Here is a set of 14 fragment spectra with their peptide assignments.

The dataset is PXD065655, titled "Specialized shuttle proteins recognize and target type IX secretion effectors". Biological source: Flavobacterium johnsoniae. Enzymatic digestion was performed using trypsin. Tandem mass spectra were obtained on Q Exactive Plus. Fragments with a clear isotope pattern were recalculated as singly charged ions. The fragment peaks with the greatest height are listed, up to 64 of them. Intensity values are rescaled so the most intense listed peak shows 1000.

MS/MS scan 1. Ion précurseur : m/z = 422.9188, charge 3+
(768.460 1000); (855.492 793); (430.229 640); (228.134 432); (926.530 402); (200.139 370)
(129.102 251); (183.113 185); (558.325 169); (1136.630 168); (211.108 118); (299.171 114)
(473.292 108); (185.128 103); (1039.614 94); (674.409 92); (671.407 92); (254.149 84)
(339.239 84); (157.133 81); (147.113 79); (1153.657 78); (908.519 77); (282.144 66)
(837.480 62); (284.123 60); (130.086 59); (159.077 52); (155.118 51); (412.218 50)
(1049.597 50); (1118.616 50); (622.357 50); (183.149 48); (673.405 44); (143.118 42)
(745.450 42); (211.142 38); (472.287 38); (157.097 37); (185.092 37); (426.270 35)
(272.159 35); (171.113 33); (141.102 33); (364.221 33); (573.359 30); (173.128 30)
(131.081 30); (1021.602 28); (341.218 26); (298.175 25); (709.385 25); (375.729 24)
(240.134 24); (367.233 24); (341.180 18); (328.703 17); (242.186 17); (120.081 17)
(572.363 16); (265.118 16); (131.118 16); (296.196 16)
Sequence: INLASPLKPGEK 99%
Modifications: none
Explained intensity: 84%
Matched peaks: 129.102 is y1-H2O | 130.086 is y1-NH3 | 131.081 is int. AS-CO | 147.113 is y1 | 157.097 is int. SP-CO | 157.133 is int. LA-CO | 159.077 is int. AS | 183.149 is int. PL-CO | 185.092 is int. SP | 185.128 is int. LA | 200.139 is a2 | 211.108 is b2-NH3 | 211.142 is int. PL | 228.134 is b2 | 242.186 is int. LK | 254.149 is int. LAS-H2O | 272.159 is int. LAS | 284.123 is int. PGE | 298.175 is int. SPL | 299.171 is int. NLA | 339.239 is int. PLK | 341.218 is b3 | 375.729 is y7-H2O^2+ | 412.218 is y4-H2O | 426.270 is int. SPLK | 430.229 is y4 | 558.325 is y5 | 622.357 is int. PLKPGE | 671.407 is y6 | 768.460 is y7 | 837.480 is y8-H2O | 855.492 is y8 | 908.519 is y9-H2O | 926.530 is y9 | 1021.602 is y10-H2O | 1039.614 is y10 | 1136.630 is y11-NH3 | 1153.657 is y11

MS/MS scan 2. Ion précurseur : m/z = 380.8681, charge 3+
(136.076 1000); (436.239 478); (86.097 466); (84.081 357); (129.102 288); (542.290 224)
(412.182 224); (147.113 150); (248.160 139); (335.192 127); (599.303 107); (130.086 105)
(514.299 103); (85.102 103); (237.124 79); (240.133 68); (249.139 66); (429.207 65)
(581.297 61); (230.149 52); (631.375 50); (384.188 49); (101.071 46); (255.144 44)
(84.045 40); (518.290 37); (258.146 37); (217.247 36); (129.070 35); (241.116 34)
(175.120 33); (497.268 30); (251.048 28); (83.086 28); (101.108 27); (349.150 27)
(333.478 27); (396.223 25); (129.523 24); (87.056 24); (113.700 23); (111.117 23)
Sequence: KEGNIYTSTK 99%
Modifications: none
Explained intensity: 84%
Source protein: Glycosyl hydrolases family 16 (SAMN05444388_105181, A0A1M5NZN8)
Organism: Flavobacterium johnsoniae
Matched peaks: 84.045 is E-H2O immonium | 84.081 is K-NH3 immonium | 86.097 is L/I immonium | 87.056 is N immonium | 101.108 is a1 | 129.102 is y1-H2O | 130.086 is y1-NH3 | 136.076 is Y immonium | 147.113 is y1 | 230.149 is a2 | 240.133 is b2-H2O | 241.116 is b2-NH3 | 248.160 is y2 | 258.146 is b2 | 335.192 is y3 | 412.182 is b4-NH3 | 429.207 is b4 | 436.239 is y4 | 514.299 is a5 | 542.290 is b5 | 581.297 is y5-H2O | 599.303 is y5

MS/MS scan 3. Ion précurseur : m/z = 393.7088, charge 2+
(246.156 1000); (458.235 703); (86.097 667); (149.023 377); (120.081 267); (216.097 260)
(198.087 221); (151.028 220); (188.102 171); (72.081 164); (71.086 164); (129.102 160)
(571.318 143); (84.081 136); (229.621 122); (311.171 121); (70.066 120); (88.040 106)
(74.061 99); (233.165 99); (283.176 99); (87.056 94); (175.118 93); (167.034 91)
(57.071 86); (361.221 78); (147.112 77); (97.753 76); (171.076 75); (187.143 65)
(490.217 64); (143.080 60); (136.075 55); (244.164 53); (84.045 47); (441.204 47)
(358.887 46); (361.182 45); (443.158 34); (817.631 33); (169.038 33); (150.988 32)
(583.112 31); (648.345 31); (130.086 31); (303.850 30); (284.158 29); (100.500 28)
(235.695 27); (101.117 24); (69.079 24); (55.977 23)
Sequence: NTIPDAR 99%
Modifications: none
Explained intensity: 57%
Source protein: Iron complex outermembrane recepter protein (SAMN05444388_10520, A0A1M5NI94)
Organism: Flavobacterium johnsoniae
Matched peaks: 70.066 is P immonium | 74.061 is T immonium | 86.097 is L/I immonium | 87.056 is a1 | 88.040 is D immonium | 175.118 is y1 | 188.102 is a2 | 198.087 is b2-H2O | 216.097 is b2 | 229.621 is y4^2+ | 246.156 is y2 | 311.171 is b3-H2O | 361.182 is y3 | 441.204 is y4-NH3 | 458.235 is y4 | 571.318 is y5

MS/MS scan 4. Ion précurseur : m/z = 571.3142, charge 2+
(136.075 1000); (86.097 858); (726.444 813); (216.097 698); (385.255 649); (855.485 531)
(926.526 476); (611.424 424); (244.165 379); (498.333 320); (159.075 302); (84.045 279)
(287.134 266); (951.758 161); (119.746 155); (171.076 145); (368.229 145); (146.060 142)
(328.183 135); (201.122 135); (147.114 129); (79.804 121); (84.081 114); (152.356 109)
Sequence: TNAEDIIPIR 99%
Modifications: none
Explained intensity: 64%
Matched peaks: 84.045 is E-H2O immonium | 86.097 is L/I immonium | 216.097 is b2 | 287.134 is b3 | 368.229 is y3-NH3 | 385.255 is y3 | 498.333 is y4 | 611.424 is y5 | 726.444 is y6 | 855.485 is y7 | 926.526 is y8

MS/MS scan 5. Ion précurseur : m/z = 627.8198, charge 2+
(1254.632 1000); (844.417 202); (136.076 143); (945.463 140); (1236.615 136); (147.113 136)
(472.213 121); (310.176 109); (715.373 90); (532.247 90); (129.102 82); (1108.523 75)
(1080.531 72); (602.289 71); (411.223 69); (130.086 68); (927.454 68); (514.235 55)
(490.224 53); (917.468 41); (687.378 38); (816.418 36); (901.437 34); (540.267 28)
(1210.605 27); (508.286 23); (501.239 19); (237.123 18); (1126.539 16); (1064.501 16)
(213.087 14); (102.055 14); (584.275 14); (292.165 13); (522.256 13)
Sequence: RETNTIETYK 99%
Modifications: none
Explained intensity: 81%
Source protein: Uncharacterized protein (BKM63_19670, A0A1J7C3A5)
Organism: Flavobacterium johnsoniae
Matched peaks: 102.055 is E immonium | 129.102 is y1-H2O | 130.086 is y1-NH3 | 136.076 is Y immonium | 147.113 is y1 | 292.165 is y2-H2O | 310.176 is y2 | 411.223 is y3 | 501.239 is b4 | 522.256 is y4-H2O | 540.267 is y4 | 584.275 is b5-H2O | 602.289 is b5 | 687.378 is a6 | 715.373 is b6 | 816.418 is a7 | 844.417 is b7 | 917.468 is a8 | 927.454 is b8-H2O | 945.463 is b8 | 1080.531 is a9 | 1108.523 is b9 | 1254.632 is prec

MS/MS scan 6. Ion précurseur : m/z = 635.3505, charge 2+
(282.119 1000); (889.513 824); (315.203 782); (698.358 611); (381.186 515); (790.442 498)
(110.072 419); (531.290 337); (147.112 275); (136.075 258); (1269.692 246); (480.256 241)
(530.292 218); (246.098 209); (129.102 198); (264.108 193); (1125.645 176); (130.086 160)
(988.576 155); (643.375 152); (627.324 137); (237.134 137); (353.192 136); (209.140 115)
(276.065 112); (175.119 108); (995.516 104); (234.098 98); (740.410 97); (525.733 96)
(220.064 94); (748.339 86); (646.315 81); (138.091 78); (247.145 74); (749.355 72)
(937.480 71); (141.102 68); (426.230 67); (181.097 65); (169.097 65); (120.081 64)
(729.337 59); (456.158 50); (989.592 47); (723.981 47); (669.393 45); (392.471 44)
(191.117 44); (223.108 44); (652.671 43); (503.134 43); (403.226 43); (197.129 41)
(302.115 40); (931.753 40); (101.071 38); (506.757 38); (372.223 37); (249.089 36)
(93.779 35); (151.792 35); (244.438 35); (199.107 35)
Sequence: GSHVVFISQPAK 99%
Modifications: none
Explained intensity: 68%
Matched peaks: 101.071 is Q immonium | 110.072 is H immonium | 120.081 is F immonium | 129.102 is y1-H2O | 130.086 is y1-NH3 | 141.102 is int. PA-CO | 147.112 is y1 | 169.097 is int. PA | 209.140 is int. HV-CO | 237.134 is int. HV | 247.145 is int. VF | 264.108 is b3-H2O | 282.119 is b3 | 315.203 is y3 | 353.192 is a4 | 381.186 is b4 | 426.230 is y4-NH3 | 480.256 is b5 | 530.292 is y5 | 627.324 is b6 | 643.375 is y6 | 740.410 is b7 | 790.442 is y7 | 889.513 is y8 | 937.480 is b9-H2O | 988.576 is y9 | 1125.645 is y10 | 1269.692 is prec

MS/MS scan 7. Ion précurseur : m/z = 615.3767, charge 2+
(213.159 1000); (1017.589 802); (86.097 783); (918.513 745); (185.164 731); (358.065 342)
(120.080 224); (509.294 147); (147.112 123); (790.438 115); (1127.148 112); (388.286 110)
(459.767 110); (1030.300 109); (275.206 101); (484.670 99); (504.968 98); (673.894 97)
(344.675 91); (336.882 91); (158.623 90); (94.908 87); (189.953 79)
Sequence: VLVGASSLDIKK 90%
Modifications: none
Explained intensity: 74%
Source protein: Candidate beta-glucosidase Glycoside hydrolase family 3 (Fjoh_3392, A5FEF5)
Organism: Flavobacterium johnsoniae
Matched peaks: 86.097 is L/I immonium | 147.112 is y1 | 185.164 is a2 | 213.159 is b2 | 275.206 is y2 | 388.286 is y3 | 459.767 is y9^2+ | 509.294 is y10^2+ | 918.513 is y9 | 1017.589 is y10

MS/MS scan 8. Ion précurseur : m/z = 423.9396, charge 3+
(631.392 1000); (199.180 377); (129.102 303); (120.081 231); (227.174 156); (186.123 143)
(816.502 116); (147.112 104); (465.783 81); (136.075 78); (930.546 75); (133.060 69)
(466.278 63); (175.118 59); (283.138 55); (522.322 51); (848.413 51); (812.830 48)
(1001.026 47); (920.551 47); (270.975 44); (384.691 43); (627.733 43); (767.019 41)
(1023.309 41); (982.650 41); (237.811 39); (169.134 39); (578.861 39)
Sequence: ILLNGKPVFLR 99%
Modifications: none
Explained intensity: 66%
Matched peaks: 120.081 is F immonium | 175.118 is y1 | 186.123 is int. GK | 199.180 is a2 | 227.174 is b2 | 465.783 is y8^2+ | 522.322 is y9^2+ | 578.861 is y10^2+ | 631.392 is y5 | 816.502 is y7 | 930.546 is y8

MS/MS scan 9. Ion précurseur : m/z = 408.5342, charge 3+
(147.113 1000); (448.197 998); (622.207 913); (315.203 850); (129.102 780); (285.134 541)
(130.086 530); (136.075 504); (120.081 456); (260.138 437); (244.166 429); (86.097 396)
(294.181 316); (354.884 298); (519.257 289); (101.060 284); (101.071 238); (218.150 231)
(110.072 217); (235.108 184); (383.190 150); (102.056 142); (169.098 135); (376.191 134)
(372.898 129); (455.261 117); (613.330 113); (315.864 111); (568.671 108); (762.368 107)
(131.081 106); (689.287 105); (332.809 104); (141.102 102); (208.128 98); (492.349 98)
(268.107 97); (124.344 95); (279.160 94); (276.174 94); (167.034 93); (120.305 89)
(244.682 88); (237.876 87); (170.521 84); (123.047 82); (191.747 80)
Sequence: FHYVSAGM(ox)PAK 99%
Modifications: oxidation on M8
Explained intensity: 54%
Source protein: Fused isobutyryl-CoA mutase (icmF, A5FHG1)
Organism: Flavobacterium johnsoniae
Matched peaks: 110.072 is H immonium | 120.081 is F immonium | 129.102 is y1-H2O | 130.086 is y1-NH3 | 136.075 is Y immonium | 141.102 is int. PA-CO | 147.113 is y1 | 169.098 is int. PA | 218.150 is y2 | 285.134 is b2 | 315.203 is y3 | 448.197 is b3 | 455.261 is y5-CH4SO | 519.257 is y5 | 613.330 is y7-CH4SO

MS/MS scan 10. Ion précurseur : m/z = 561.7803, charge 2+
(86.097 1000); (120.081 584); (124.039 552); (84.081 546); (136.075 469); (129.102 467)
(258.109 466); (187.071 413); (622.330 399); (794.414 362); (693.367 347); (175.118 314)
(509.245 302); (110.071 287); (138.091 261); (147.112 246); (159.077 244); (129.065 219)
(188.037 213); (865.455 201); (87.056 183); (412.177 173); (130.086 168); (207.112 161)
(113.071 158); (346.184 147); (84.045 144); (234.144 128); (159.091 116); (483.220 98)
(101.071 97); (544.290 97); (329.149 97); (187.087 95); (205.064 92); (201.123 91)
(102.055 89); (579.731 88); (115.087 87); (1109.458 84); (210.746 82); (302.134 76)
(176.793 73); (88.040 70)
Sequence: DAAATAIYGNR 99%
Modifications: none
Explained intensity: 50%
Source protein: SusC-like TonB-dependent receptor (Fjoh_3127, A5FF77)
Organism: Flavobacterium johnsoniae
Matched peaks: 86.097 is L/I immonium | 87.056 is N immonium | 88.040 is a1 | 136.075 is Y immonium | 159.077 is a2 | 175.118 is y1 | 187.071 is b2 | 258.109 is b3 | 329.149 is b4 | 346.184 is y3 | 412.177 is b5-H2O | 483.220 is b6-H2O | 509.245 is y4 | 622.330 is y5 | 693.367 is y6 | 794.414 is y7 | 865.455 is y8

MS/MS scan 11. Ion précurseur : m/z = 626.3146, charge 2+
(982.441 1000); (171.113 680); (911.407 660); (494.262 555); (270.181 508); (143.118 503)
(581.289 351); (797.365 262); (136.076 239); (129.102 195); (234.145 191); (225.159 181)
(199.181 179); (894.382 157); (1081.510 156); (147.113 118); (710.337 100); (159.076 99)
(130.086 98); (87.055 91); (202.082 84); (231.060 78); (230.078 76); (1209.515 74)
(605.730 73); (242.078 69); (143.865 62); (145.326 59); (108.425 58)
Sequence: GLVANSESPYSK 99%
Modifications: none
Explained intensity: 86%
Source protein: ATP-binding protein (BKM63_19815, A0A1J7CL53)
Organism: Flavobacterium johnsoniae
Matched peaks: 87.055 is N immonium | 129.102 is y1-H2O | 130.086 is y1-NH3 | 136.076 is Y immonium | 143.118 is a2 | 147.113 is y1 | 171.113 is b2 | 202.082 is int. NS | 234.145 is y2 | 270.181 is b3 | 494.262 is y4 | 581.289 is y5 | 710.337 is y6 | 797.365 is y7 | 894.382 is y8-NH3 | 911.407 is y8 | 982.441 is y9 | 1081.510 is y10

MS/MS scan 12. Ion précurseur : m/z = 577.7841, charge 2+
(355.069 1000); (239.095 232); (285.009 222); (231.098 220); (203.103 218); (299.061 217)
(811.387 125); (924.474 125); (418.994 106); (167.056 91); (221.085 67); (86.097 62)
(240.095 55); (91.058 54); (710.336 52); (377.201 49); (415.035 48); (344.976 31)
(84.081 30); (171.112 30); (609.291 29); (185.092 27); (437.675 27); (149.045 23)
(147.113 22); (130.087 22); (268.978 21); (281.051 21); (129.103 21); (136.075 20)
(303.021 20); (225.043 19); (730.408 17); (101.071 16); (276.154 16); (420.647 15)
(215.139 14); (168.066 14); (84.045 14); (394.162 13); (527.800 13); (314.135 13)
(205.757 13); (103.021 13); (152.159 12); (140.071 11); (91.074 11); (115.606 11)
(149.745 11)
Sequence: TELTTTMTEK 99%
Modifications: none
Explained intensity: 28%
Matched peaks: 84.045 is E-H2O immonium | 84.081 is K-NH3 immonium | 86.097 is L/I immonium | 129.103 is y1-H2O | 130.087 is y1-NH3 | 147.113 is y1 | 203.103 is a2 | 231.098 is b2 | 276.154 is y2 | 377.201 is y3 | 609.291 is y5 | 710.336 is y6 | 811.387 is y7 | 924.474 is y8

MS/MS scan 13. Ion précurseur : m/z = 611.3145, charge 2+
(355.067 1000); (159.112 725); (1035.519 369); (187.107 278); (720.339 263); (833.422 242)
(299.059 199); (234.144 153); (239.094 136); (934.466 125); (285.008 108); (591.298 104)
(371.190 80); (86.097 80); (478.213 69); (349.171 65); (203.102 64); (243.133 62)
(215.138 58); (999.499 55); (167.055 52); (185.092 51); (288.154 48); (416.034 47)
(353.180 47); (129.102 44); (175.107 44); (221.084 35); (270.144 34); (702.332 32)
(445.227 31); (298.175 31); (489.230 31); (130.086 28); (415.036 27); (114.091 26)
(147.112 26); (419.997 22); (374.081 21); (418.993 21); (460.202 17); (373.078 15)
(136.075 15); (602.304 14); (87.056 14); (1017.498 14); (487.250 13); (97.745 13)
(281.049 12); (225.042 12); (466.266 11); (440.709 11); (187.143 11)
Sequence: SVTTIEIEDSK 99%
Modifications: none
Explained intensity: 61%
Source protein: Flagellin biosynthesis protein FlgD (Fjoh_4068, A5FCJ7)
Organism: Flavobacterium johnsoniae
Matched peaks: 86.097 is L/I immonium | 129.102 is y1-H2O | 130.086 is y1-NH3 | 147.112 is y1 | 159.112 is a2 | 175.107 is int. TT-CO | 185.092 is int. TT-H2O | 187.107 is b2 | 187.143 is int. TI-CO | 203.102 is int. TT | 215.138 is int. TI | 234.144 is y2 | 243.133 is int. IE | 270.144 is b3-H2O | 288.154 is b3 | 349.171 is y3 | 371.190 is b4-H2O | 445.227 is int. TTIE | 460.202 is y4-H2O | 478.213 is y4 | 591.298 is y5 | 602.304 is prec-H2O^2+ | 702.332 is y6-H2O | 720.339 is y6 | 833.422 is y7 | 934.466 is y8 | 1017.498 is y9-H2O | 1035.519 is y9

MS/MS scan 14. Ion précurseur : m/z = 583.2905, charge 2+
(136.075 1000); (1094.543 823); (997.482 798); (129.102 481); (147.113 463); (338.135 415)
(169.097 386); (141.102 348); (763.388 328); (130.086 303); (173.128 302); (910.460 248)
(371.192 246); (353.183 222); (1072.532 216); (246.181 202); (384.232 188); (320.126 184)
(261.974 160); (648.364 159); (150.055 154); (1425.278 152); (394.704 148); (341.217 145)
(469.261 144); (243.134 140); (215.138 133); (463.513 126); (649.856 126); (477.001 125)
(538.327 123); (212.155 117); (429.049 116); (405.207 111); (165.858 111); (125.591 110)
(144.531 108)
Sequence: APSFDALTSEK 99%
Modifications: none
Explained intensity: 45%
Source protein: Candidate beta-glycosidase Glycoside hydrolase family 2 (Fjoh_4075, A5FCJ0)
Organism: Flavobacterium johnsoniae
Matched peaks: 129.102 is y1-H2O | 130.086 is y1-NH3 | 141.102 is a2 | 147.113 is y1 | 169.097 is b2 | 648.364 is y6 | 763.388 is y7 | 910.460 is y8 | 997.482 is y9 | 1094.543 is y10